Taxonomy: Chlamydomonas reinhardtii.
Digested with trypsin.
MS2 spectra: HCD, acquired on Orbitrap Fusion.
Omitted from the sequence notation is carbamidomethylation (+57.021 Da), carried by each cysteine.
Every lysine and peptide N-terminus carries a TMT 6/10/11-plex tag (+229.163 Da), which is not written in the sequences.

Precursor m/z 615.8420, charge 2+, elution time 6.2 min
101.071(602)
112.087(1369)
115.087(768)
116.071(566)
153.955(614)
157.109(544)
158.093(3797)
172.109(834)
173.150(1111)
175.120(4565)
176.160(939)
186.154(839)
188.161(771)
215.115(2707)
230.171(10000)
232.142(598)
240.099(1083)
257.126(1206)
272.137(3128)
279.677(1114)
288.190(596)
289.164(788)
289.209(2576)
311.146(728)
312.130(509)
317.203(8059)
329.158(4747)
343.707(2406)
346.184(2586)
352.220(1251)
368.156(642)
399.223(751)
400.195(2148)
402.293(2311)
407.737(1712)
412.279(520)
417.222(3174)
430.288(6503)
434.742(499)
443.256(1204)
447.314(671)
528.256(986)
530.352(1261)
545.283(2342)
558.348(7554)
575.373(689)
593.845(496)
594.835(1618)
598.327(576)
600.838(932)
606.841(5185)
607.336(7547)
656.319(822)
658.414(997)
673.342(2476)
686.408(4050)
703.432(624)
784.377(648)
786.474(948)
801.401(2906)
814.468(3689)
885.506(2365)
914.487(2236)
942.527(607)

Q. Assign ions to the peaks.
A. 175.120 (y1), 232.142 (y2), 289.164 (y3), 346.184 (y4), 417.222 (y5), 545.283 (y6), 673.342 (y7), 801.401 (y8), 914.487 (y9), 317.203 (b1), 430.288 (b2), 558.348 (b3), 686.408 (b4), 814.468 (b5), 885.506 (b6), 942.527 (b7), 157.109 (y1-H2O), 158.093 (y1-NH3), 215.115 (y2-NH3), 272.137 (y3-NH3), 329.158 (y4-NH3), 400.195 (y5-NH3), 528.256 (y6-NH3), 656.319 (y7-NH3), 784.377 (y8-NH3), 412.279 (b2-H2O), 289.209 (a1), 402.293 (a2), 530.352 (a3), 658.414 (a4), 786.474 (a5), 606.841 (precursor-H2O(2+)), 607.336 (precursor-NH3(2+)), 257.126 (QQ internal), 101.071 (immonium Q), 112.087 (immonium R-NH3), 230.171 (tag ion)

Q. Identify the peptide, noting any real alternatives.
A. SLQQQAGGGR
Confidence in the match: almost certain

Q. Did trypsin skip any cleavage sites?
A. No missed sites.

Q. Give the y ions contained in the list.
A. y1, y2, y3, y4, y5, y6, y7, y8 and y9.

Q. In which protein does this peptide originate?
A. ABC transporter domain-containing protein (CHLRE_14g613950v5, A0A2K3CXF3), residues 515 to 524.

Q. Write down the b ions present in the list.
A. b1, b2, b3, b4, b5, b6 and b7.